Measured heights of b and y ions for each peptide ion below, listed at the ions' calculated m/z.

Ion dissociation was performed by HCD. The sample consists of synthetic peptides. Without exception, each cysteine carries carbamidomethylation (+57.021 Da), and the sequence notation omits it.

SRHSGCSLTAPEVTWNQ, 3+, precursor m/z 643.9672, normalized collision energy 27
742.352	100 <b14++>
642.294	90 <b12++>
691.828	89 <b13++>
1057.484	81 <b10>
261.119	68 <y2>
147.076	63 <y1>
529.246	46 <b10++>
892.413	36 <b16++>
493.727	36 <b9++>
885.400	26 <b8>
986.447	23 <b9>
873.410	22 <y7>
443.203	19 <b8++>
835.391	17 <b15++>
386.661	15 <b7++>
548.246	13 <y4>
776.357	7 <y6>
447.199	7 <y3>
772.315	6 <b7>
921.931	5 <y16++>
343.145	4 <b6++>

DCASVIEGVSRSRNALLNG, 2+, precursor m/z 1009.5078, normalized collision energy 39
276.065	100 <b2>
951.994	97 <y18++>
622.347	73 <y12++>
347.102	71 <b3>
434.134	45 <b4>
190.082	18 <y2>
709.346	14 <b13++>
743.410	12 <y14++>
766.368	11 <b14++>
871.979	11 <y17++>
836.460	9 <y16++>
686.868	9 <y13++>
646.286	7 <b6>
858.428	7 <b16++>
792.944	7 <y15++>
757.432	7 <y7>
533.202	7 <b5>
303.166	7 <y3>

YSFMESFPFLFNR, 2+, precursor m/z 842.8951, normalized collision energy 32
793.436	100 <y6>
1027.536	49 <y8>
1156.579	38 <y9>
1287.619	26 <y10>
175.119	24 <y1>
940.504	23 <y7>
398.171	12 <b3>
251.103	11 <b2>
436.230	11 <y3>
1434.688	9 <y11>
549.314	7 <y4>
289.162	7 <y2>
696.383	6 <y5>
644.313	4 <y10++>
1521.719	3 <y12>
397.221	3 <y6++>

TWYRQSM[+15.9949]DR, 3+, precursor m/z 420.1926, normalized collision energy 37
175.119	100 <y1>
486.222	32 <y7++>
290.146	14 <y2>
288.134	12 <b2>
579.261	7 <y8++>
652.272	6 <y5>
304.153	5 <b4++>
404.690	4 <y6++>
524.213	4 <y4>
411.698	3 <b6++>
822.389	1 <b6>

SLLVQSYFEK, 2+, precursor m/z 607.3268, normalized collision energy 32
201.123	100 <b2>
900.446	87 <y7>
801.378	76 <y6>
1013.530	65 <y8>
314.207	51 <b3>
673.319	41 <y5>
423.224	23 <y3>
586.287	13 <y4>
276.155	9 <y2>
147.113	7 <y1>
413.276	4 <b4>
450.727	4 <y7++>
401.193	2 <y6++>
938.498	1 <b8>

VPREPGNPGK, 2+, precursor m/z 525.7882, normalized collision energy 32
750.389	100 <b7>
301.187	71 <y3>
476.254	28 <y9++>
904.464	19 <b9>
147.113	18 <y1>
569.304	9 <y6>
482.272	9 <b4>
204.134	8 <y2>
375.698	6 <b7++>
951.501	6 <y9>
452.735	5 <b9++>
636.346	5 <b6>
424.225	5 <b8++>
415.230	4 <y4>
698.347	4 <y7>